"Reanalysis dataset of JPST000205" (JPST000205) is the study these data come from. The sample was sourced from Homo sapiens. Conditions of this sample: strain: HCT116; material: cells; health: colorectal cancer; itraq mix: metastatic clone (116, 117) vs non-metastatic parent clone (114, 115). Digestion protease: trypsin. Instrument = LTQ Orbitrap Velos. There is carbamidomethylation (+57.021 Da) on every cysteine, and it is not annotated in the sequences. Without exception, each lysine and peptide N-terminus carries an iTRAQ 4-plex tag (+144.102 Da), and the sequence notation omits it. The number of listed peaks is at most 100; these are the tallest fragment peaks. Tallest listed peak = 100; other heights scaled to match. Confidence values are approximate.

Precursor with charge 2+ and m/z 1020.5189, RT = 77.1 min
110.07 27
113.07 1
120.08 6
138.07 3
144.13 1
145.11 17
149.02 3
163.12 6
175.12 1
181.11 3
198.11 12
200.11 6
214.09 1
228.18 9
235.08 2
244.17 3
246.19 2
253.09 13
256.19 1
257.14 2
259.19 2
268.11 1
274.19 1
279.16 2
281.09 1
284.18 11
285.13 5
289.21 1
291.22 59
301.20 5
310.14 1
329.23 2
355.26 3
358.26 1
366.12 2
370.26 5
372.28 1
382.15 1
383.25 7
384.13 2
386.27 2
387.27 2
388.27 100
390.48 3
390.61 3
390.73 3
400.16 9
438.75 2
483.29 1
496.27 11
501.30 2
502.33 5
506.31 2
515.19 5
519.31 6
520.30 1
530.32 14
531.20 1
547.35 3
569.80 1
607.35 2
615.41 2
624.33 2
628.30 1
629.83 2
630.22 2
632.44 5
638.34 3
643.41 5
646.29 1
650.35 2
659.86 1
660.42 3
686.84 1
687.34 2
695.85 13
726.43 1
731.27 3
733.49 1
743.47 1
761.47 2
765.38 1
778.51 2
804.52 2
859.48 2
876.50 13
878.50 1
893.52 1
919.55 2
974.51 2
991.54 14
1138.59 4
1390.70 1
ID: RVFITDDFHDMMPK
Estimated probability: 99%
Alternatives: none close
Monoisotopic mass: 2039.0212 Da
Precursor mass error: +1.0 ppm
Intensity explained: 73%
Protein match: Endoplasmin (HSP90B1, P14625)
Residues whose order the peaks leave open: R1-F3
Peak assignments: imm(H) at 110.07, imm(F) at 120.08, intact tag at 145.11, int. HD at 253.09, int. FH-CO at 257.14, y1-NH3 at 274.19, int. FH at 285.13, y1 at 291.22, y2-H2O at 370.26, a2 at 372.28, b2-NH3 at 383.25, int. HDM at 384.13, y2 at 388.27, int. DFH at 400.16, b7(2+) at 496.27, y3-H2O at 501.30, int. DDFH at 515.19, y3 at 519.31, y3 iso1 at 520.30, b3-NH3 at 530.32, int. FHDM at 531.20, b3 at 547.35, b8(2+) at 569.80, b9-NH3(2+) at 629.83, a4 at 632.44, b9(2+) at 638.34, b4-NH3 at 643.41, y4 at 650.35, b4 at 660.42, b10-H2O(2+) at 686.84, b10-NH3(2+) at 687.34, b10(2+) at 695.85, a5 at 733.49, b5-H2O at 743.47, b5 at 761.47, y5 at 765.38, b6-NH3 at 859.48, b6 at 876.50, b7-NH3 at 974.51, b7 at 991.54, b8 at 1138.59, b10 at 1390.70